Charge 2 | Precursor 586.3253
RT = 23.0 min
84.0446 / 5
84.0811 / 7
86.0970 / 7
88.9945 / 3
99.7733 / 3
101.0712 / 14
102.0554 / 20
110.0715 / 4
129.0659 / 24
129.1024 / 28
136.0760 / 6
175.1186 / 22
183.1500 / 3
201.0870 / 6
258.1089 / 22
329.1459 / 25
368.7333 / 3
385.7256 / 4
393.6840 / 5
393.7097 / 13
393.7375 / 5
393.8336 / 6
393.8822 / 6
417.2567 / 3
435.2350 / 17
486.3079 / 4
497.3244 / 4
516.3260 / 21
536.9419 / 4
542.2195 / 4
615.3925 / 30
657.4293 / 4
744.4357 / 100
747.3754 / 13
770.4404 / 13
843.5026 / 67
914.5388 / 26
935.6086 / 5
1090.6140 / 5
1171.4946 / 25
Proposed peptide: GAEAVEVVNKR, probability 99%
Calculated mass: 1170.6357 Da | Precursor error: +0.3 ppm | Cleavages seen: 8 of 10 | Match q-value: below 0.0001 | From protein: Calcium-transporting ATPase (A0A5K4FAG2) | Protein positions: 12-22 | Organism: Schistosoma mansoni
Peak labels: 84.0446: imm(E-H2O), 84.0811: imm(K-NH3), 101.0712: a2+, 102.0554: imm(E), 129.0659: b2+, 175.1186: y1+, 201.0870: int(AE), 258.1089: b3+, 329.1459: b4+, 417.2567: y3+, 516.3260: y4+, 615.3925: y5+, 744.4357: y6+, 843.5026: y7+, 914.5388: y8+

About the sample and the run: The origin of the sample is Schistosoma mansoni. Sample conditions: material: esophageal fragment; time: adult, 45 days after mouse infection. Digested with trypsin.